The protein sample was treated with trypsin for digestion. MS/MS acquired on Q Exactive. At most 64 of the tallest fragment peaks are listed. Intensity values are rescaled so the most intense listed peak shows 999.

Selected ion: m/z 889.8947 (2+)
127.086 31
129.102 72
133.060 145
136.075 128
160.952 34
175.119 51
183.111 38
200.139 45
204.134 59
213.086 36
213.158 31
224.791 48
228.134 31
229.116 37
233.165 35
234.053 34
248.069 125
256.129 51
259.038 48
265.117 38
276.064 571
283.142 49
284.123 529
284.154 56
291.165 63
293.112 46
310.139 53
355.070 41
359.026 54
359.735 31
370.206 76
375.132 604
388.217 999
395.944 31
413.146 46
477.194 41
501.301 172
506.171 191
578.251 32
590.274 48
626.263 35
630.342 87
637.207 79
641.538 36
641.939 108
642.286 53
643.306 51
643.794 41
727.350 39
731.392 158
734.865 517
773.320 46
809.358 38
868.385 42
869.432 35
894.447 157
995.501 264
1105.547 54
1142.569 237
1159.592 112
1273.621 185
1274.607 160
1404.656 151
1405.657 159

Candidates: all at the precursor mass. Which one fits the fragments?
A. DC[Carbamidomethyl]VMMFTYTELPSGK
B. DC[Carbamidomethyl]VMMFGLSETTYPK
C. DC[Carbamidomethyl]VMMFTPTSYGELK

A: DC[Carbamidomethyl]VMMFTYTELPSGK. Matches among the b and y ions: 14 for A, 8 for B and 9 for C.

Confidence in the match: firm
Labelled peaks: {"204.134": "y2", "291.165": "y3", "388.217": "y4", "501.301": "y5", "630.342": "y6", "731.392": "y7", "894.447": "y8", "995.501": "y9", "1142.569": "y10", "1404.656": "y12", "276.064": "b2", "375.132": "b3", "506.171": "b4", "637.207": "b5", "129.102": "y1-18", "370.206": "y4-18", "248.069": "a2", "265.117": "int(TY)", "136.075": "imm(Y)", "1405.657": "y12 13C"}